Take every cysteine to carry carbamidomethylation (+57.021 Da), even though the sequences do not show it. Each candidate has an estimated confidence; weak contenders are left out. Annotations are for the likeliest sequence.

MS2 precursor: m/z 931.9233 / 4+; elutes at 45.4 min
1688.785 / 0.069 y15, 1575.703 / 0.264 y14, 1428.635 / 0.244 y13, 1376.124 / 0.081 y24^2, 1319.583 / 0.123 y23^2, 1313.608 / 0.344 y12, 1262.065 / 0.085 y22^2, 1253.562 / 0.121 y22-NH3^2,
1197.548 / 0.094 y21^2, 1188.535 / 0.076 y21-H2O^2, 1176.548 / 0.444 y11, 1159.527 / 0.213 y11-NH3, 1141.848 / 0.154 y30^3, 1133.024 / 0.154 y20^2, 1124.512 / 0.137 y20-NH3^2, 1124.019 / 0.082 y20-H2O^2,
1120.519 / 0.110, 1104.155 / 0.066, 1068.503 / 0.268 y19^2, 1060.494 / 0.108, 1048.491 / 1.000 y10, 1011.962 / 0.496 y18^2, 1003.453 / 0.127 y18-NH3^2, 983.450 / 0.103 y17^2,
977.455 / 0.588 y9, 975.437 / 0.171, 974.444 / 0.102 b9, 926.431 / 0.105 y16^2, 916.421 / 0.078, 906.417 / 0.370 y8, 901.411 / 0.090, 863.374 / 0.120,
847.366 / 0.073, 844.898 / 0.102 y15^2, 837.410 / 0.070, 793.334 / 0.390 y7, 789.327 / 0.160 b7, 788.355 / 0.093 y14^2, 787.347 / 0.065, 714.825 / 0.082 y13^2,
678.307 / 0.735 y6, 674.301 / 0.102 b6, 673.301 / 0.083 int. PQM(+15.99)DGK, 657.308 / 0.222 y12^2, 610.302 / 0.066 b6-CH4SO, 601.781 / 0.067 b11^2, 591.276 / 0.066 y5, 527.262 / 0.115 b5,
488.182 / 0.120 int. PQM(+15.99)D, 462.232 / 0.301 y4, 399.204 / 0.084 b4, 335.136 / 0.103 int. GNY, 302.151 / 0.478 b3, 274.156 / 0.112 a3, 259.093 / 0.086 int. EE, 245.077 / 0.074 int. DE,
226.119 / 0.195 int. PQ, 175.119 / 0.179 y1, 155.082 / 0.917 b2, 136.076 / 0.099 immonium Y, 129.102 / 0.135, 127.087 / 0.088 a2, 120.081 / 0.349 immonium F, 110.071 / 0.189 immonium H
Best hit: PGFPQM(+15.99)DGKLDEEELGNYLFDHQAALDSEGTER (0.99)
PTMs: oxidation on M6
Calculated mass: 3723.6635 Da
Error: +0.2 ppm
Backbone bonds with an ion: 28 of 32
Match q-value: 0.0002
Order taken from the database: P1-G2, G8-K9, G30-E32

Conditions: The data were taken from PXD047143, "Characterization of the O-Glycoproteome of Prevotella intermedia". In terms of species, the sample is from Prevotella intermedia ATCC 25611 = DSM 20706. Digestion enzyme: trypsin. MS/MS acquired on Orbitrap Fusion Lumos.